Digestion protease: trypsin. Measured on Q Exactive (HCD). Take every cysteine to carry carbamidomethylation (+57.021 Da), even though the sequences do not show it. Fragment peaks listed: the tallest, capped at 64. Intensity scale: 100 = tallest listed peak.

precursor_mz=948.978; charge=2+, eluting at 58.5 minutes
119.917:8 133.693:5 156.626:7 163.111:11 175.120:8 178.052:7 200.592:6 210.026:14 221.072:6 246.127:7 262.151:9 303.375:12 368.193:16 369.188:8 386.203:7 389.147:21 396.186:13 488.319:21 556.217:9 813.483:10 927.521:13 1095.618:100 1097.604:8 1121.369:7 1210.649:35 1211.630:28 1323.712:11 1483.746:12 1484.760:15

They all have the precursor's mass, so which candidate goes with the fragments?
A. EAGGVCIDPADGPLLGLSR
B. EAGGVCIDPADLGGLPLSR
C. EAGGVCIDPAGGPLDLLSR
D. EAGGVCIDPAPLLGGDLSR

Candidate C, EAGGVCIDPAGGPLDLLSR.

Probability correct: 99%
Annotated peaks: [(1095.618, "y11"), (1210.649, "y12"), (488.319, "y4"), (389.147, "internal CID"), (1484.760, "y14 iso1"), (396.186, "b5-H2O"), (927.521, "y9"), (1483.746, "y14"), (1323.712, "y13"), (813.483, "y7"), (556.217, "b6-H2O"), (262.151, "y2"), (175.120, "y1")]